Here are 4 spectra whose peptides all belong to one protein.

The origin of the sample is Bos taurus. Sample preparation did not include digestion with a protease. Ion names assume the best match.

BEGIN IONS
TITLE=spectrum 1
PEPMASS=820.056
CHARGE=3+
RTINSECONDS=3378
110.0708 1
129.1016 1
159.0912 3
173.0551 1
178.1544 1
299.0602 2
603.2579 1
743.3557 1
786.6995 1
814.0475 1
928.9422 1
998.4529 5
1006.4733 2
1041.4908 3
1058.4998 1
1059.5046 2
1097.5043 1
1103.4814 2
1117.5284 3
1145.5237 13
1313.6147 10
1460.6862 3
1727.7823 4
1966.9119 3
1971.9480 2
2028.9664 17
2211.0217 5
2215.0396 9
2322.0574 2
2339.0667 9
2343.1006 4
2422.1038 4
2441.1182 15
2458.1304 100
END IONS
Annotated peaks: 603.26 -> y5; 1103.48 -> y9; 1313.61 -> y11 +PL; 1460.69 -> y12 +F; 1971.95 -> y16; 2028.97 -> y17 +G; 2215.04 -> y18 +W; 2343.10 -> y20 +GA; 173.06 -> b2 +DG; 998.45 -> b9; 1145.52 -> b10 +F; 1727.78 -> b15; 1041.49 -> b18(2+) +KPE; 2211.02 -> b19 +E; 2339.07 -> b20 +Q; 1006.47 -> y17-17(2+); 1097.50 -> b19-17(2+); 2322.06 -> b20-17; 1117.53 -> a10; 814.05 -> prec-18(3+); 2458.13 -> prec; 110.07 -> immonium H; 159.09 -> immonium W
Peptide call: DGAWGAFRHFPLEQDKPEEQT
P(correct): 99%
Other possibilities: none

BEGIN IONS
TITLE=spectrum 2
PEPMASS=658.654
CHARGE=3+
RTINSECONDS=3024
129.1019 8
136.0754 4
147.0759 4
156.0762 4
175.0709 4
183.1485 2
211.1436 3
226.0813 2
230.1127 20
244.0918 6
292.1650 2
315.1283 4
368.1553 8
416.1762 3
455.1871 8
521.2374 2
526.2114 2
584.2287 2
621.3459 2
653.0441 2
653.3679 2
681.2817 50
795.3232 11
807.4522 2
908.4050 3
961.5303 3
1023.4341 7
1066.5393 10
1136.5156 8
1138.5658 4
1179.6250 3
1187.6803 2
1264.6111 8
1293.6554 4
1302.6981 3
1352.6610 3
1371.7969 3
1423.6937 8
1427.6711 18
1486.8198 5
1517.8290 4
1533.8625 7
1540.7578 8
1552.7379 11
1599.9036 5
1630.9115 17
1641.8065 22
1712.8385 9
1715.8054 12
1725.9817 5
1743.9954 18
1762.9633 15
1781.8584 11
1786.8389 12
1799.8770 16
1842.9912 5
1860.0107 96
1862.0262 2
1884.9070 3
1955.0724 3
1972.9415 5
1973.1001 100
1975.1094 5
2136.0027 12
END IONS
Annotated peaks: 156.08 -> y1 +H; 368.16 -> y3 +PD; 455.19 -> y4 +S; 584.23 -> y5 +E; 681.28 -> y6 +P; 795.32 -> y7 +N; 908.41 -> y8 +I; 1023.43 -> y9 +D; 1136.52 -> y10 +I; 1264.61 -> y11 +K; 1427.67 -> y12 +Y; 1540.76 -> y13 +I; 1641.81 -> y14 +T; 1712.84 -> y15 +A; 1799.88 -> y16 +S; 175.07 -> b2 +SS; 1066.54 -> b10; 1179.63 -> b11 +I; 1293.66 -> b12 +N; 1781.86 -> y16-18; 244.09 -> b3-18; 315.13 -> b4-18; 416.18 -> b5-18; 147.08 -> a2; 526.21 -> int. PESPD; 136.08 -> immonium Y
Peptide call: SSSATIYKIDINPESPDH
P(correct): 99%
Other possibilities: none

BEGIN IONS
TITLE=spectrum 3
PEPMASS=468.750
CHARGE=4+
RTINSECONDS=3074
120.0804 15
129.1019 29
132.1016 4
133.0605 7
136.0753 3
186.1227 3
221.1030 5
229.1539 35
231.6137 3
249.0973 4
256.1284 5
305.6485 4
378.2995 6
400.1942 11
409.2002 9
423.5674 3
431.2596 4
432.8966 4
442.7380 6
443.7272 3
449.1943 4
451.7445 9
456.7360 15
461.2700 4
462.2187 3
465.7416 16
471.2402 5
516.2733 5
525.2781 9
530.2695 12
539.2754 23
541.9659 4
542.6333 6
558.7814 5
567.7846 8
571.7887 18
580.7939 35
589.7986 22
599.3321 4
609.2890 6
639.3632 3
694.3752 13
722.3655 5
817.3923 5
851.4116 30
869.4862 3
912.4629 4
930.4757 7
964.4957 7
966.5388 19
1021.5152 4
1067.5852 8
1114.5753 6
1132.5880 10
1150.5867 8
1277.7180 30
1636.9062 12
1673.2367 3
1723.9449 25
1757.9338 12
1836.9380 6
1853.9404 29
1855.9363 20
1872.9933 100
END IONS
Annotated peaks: 133.06 -> y1 +N; 461.27 -> y4 +LSK; 541.97 -> y14(3+); 249.10 -> b2 +[Gln->pyro-Glu]-QH; 462.22 -> b4 +GR; 231.61 -> b4(2+); 609.29 -> b5 +F; 722.37 -> b6 +L; 851.41 -> b7 +E; 964.50 -> b8 +I; 1021.52 -> b9 +G; 432.90 -> b11(3+) +KF; 471.24 -> b12(3+) +D; 1132.59 -> b10-17; 221.10 -> a2; 694.38 -> a6; 120.08 -> immonium F
Peptide call: [Gln->pyro-Glu]-QHGRFLEIGKFDLSKN
P(correct): 99%
Other possibilities: none

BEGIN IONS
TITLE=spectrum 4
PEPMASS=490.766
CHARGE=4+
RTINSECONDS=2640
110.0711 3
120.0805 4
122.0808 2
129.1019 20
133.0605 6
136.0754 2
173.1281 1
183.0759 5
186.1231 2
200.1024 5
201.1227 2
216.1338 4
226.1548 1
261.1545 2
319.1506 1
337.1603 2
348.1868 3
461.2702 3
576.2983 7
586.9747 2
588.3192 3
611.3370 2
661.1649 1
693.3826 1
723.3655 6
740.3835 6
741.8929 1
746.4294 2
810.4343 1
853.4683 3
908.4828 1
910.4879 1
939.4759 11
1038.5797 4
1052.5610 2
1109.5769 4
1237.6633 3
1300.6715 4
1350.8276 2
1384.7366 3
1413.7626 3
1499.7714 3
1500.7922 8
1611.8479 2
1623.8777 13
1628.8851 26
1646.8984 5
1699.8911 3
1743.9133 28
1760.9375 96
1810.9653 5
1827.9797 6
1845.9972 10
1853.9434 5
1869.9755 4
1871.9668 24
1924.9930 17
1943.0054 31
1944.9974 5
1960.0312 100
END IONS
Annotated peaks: 133.06 -> y1 +N; 261.15 -> y2 +K; 348.19 -> y3 +S; 461.27 -> y4 +L; 576.30 -> y5 +D; 723.37 -> y6 +F; 908.48 -> y8 +GK; 1623.88 -> y14; 1760.94 -> y15 +H; 200.10 -> b2 +AQ; 337.16 -> b3 +H; 810.43 -> b7; 939.48 -> b8 +E; 1052.56 -> b9 +I; 1109.58 -> b10 +G; 1384.74 -> b12 +KF; 1499.77 -> b13 +D; 1699.89 -> b15 +LS; 1827.98 -> b16 +K; 1743.91 -> y15-17; 1871.97 -> y16-17; 183.08 -> b2-17; 319.15 -> b3-18; 1810.97 -> b16-17; 1960.03 -> prec; 173.13 -> int. LS-28; 186.12 -> int. GK; 201.12 -> int. LS; 216.13 -> int. SK; 110.07 -> immonium H; 120.08 -> immonium F
Peptide call: AQHGRFLEIGKFDLSKN
P(correct): 99%
Other possibilities: none

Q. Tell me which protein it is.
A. Fatty acid synthase (FASN, Q71SP7).